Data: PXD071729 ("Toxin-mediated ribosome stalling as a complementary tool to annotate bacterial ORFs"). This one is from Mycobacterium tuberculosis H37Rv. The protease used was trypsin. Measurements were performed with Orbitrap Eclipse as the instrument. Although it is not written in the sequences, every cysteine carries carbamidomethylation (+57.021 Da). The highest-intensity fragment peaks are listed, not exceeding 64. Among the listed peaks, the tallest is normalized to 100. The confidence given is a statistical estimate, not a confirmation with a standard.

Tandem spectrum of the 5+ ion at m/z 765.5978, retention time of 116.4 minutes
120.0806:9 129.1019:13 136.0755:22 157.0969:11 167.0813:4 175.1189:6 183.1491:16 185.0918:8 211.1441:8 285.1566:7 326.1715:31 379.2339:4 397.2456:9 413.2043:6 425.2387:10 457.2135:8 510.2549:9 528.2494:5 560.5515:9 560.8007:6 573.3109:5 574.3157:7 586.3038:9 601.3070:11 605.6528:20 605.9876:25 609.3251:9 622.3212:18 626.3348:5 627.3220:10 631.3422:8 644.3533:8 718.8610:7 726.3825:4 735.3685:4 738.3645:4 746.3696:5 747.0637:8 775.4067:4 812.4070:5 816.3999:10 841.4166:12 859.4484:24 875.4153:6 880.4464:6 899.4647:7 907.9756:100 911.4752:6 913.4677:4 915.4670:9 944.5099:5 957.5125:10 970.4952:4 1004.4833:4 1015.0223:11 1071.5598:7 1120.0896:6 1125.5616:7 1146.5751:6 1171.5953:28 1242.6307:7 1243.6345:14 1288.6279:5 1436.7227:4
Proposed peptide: GVQPMLDAVVDYLPSPLDVPPAIGHAPAKEDEEVVR (prob. 0.99)
Molecular formula: C171H271N43O54S; Precursor mass error: +0.6 ppm; Cleavages seen: 21 of 35; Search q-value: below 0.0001; Protein: Elongation factor G (fusA, P9WNM7); Precursor neutral mass: 3822.953 Da; Order taken from the database: G1-V2, P4-L6, D7-A8, V10-D11, L13-S15, P21-A22, G24-H25, P27-K29, E32-V35
Fragment ions:
129.1019,a2
136.0755,imm(Y)
157.0969,b2
167.0813,PS-H2O internal
175.1189,y1
183.1491,LP-CO internal
185.0918,PS internal
211.1441,LP internal
285.1566,b3
326.1715,PLD internal
379.2339,PPAI internal
413.2043,SPLD internal
425.2387,PLDV internal
457.2135,PMLD internal
510.2549,PSPLD internal
528.2494,PMLDA internal
586.3038,y10²⁺
605.6528,y17³⁺
605.9876,y17³⁺ iso1
609.3251,PSPLDV internal
626.3348,b6
627.3220,PMLDAV internal
631.3422,y5
718.8610,y13²⁺
746.3696,y6
747.0637,y21³⁺
775.4067,y14²⁺
812.4070,b8
859.4484,y16²⁺
875.4153,y7
899.4647,y17-NH3²⁺
907.9756,y17²⁺
911.4752,b9
957.5125,y18²⁺
1015.0223,y19²⁺
1071.5598,y20²⁺
1120.0896,y21²⁺
1125.5616,b11
1171.5953,y10
1242.6307,y11
1288.6279,b12
1436.7227,y13